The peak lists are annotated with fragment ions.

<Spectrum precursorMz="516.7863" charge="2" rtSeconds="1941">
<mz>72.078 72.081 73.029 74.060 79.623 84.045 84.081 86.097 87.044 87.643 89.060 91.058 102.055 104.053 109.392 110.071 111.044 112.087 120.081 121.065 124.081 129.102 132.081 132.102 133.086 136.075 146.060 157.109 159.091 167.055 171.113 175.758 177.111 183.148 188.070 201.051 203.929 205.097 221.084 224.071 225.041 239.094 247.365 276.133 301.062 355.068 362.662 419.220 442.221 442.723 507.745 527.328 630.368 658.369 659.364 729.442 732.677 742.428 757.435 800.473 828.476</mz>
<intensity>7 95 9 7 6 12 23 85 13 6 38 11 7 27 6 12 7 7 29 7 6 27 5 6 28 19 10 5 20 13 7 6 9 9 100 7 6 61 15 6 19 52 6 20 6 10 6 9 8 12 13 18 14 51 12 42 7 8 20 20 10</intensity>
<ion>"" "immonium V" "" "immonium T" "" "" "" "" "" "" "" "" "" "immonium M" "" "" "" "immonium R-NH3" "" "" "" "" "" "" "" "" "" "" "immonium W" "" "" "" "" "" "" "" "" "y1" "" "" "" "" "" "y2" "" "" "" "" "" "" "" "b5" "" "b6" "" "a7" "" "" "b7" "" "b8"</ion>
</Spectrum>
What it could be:
* RAVTVMVAW (very likely)
Chemical formula: C47H77N13O11S
Monoisotopic mass: 1031.5586 Da
Mass error: -0.6 ppm
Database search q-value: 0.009
From protein: E3 ubiquitin-protein ligase MARCHF6 (MARCHF6, O60337)
Residues: 690-698
Observed mass: 1031.558 Da
Order not fixed by the main ion series: R1-V5

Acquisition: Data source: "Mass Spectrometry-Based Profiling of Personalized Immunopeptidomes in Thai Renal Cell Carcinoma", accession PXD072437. Sample organism: Homo sapiens. Recorded for this sample: material: kidney tumour tissue; clinical group: renal cell carcinoma; extract: HLA class I immunopeptides (W6/32 immunoprecipitation); fraction: 6. Enzyme field: none; sample not digested. What were the spectra measured on? Q Exactive HF.